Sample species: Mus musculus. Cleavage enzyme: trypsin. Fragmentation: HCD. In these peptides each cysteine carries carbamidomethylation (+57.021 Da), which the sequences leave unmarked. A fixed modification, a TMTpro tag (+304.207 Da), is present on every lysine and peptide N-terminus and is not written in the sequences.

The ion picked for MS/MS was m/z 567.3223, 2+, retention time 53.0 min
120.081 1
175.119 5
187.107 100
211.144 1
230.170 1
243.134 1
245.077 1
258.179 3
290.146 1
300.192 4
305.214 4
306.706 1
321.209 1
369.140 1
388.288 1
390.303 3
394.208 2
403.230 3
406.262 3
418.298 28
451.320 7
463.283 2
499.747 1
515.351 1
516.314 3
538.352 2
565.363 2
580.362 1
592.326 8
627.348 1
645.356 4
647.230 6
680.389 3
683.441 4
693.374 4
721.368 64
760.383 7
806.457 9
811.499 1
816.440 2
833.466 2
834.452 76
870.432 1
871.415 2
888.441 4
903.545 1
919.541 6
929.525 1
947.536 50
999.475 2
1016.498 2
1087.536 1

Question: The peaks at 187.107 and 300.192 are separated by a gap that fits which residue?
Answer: The gap amounts to 113.085; the matching residue is leucine or isoleucine (L/I) at residue mass 113.084.

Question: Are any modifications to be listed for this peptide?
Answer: Negative.

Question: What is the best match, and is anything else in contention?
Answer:
#1 TGEEILPA (99%)

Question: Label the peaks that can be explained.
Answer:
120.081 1 ?
175.119 5 ?
187.107 100 y2
211.144 1 internal LP
230.170 1 ?
243.134 1 internal EI
245.077 1 ?
258.179 3 ?
290.146 1 ?
300.192 4 y3
305.214 4 tag ion
306.706 1 ?
321.209 1 ?
369.140 1 ?
388.288 1 ?
390.303 3 ?
394.208 2 ?
403.230 3 ?
406.262 3 b1
418.298 28 ?
451.320 7 ?
463.283 2 b2
499.747 1 ?
515.351 1 ?
516.314 3 ?
538.352 2 ?
565.363 2 ?
580.362 1 ?
592.326 8 b3
627.348 1 ?
645.356 4 ?
647.230 6 ?
680.389 3 ?
683.441 4 ?
693.374 4 a4
721.368 64 b4
760.383 7 ?
806.457 9 a5
811.499 1 ?
816.440 2 b5-H2O
833.466 2 ?
834.452 76 b5
870.432 1 ?
871.415 2 ?
888.441 4 ?
903.545 1 ?
919.541 6 a6
929.525 1 b6-H2O
947.536 50 b6
999.475 2 ?
1016.498 2 ?
1087.536 1 ?

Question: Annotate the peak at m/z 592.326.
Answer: m/z 592.326 is b3: the first 3 residues (TGE), charge 1+.